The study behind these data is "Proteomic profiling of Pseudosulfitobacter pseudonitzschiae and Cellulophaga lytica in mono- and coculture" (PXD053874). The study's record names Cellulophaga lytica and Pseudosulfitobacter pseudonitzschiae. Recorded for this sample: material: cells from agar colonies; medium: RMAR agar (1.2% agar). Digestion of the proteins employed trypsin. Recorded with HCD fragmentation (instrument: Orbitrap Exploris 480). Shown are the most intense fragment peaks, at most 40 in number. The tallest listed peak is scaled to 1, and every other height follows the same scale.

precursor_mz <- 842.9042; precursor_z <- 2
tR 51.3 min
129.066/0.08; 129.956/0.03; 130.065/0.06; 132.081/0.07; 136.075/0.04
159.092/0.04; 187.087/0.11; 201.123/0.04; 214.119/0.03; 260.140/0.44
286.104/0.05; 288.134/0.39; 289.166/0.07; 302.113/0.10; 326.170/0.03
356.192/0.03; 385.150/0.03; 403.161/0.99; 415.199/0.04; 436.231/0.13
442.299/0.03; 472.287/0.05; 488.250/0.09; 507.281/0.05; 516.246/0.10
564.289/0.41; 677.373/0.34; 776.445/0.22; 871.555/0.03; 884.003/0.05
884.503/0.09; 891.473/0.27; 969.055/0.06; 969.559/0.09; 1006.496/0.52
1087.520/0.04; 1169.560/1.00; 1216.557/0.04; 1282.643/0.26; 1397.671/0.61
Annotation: 436.231 y4 | 564.289 y6 +GA | 677.373 y7 +I | 776.445 y8 +V | 891.473 y9 +D | 1006.496 y10 +D | 1169.560 y11 +Y | 1282.643 y12 +I | 1397.671 y13 +D | 288.134 b2 +TW | 403.161 b3 +D | 516.246 b4 +I | 385.150 b3-H2O | 260.140 a2 | 488.250 a4 | 129.066 GA internal | 302.113 WD internal | 415.199 WDI internal | 136.075 imm Y | 159.092 imm W
Rank 1: TWDIYDDVIGAFGGR - 99%
Modified residues: none; Formula: C77H109N19O24; Calculated mass: 1683.7893 Da; Error: +2.7 ppm; Matched intensity: 85%; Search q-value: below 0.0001; Source protein: Alpha-2-macroglobulin domain protein (Celly_1124, F0RFK4); Protein's organism: Cellulophaga lytica; Residues the ladder does not order: T1-W2, G10-A11, F12-R15